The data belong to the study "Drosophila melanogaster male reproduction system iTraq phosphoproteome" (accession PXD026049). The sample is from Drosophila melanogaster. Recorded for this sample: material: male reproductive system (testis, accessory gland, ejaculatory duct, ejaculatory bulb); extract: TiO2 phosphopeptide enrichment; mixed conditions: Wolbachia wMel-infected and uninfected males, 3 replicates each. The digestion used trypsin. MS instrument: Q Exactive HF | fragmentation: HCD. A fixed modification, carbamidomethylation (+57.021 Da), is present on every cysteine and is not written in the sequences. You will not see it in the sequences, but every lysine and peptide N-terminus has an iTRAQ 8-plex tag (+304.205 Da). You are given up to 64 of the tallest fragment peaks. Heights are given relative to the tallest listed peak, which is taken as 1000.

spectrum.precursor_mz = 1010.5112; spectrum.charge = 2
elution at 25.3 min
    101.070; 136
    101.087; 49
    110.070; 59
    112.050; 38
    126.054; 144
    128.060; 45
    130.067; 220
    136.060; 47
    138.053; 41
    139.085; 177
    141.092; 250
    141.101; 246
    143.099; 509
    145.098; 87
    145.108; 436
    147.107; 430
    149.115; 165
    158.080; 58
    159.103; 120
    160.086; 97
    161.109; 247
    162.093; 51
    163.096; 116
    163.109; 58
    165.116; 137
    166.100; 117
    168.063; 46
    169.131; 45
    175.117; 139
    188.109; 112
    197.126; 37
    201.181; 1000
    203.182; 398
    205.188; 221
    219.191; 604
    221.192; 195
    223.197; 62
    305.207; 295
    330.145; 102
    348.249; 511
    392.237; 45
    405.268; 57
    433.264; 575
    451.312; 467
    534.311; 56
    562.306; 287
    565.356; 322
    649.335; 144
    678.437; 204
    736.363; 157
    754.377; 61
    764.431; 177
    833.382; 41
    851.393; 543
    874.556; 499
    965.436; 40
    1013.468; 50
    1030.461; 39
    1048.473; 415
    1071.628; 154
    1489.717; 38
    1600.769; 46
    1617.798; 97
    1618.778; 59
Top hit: QESS[+79.9663]N[+0.9840]GGTPVINK
Confidence: 65%
Other candidates: QESSNGGT[+79.9663]PVINK selected as M+1 - 15%
Observed mass: 2019.008 Da
Peaks accounted for under the best match: 101.070 is Q immonium, 305.207 is cleaved tag, 405.268 is a1, 433.264 is b1, 451.312 is y1, 534.311 is a2, 562.306 is b2, 565.356 is y2, 649.335 is b3, 678.437 is y3, 833.382 is b5-H3PO4, 874.556 is y5, 1048.473 is b8-H3PO4, 1071.628 is y8-H2O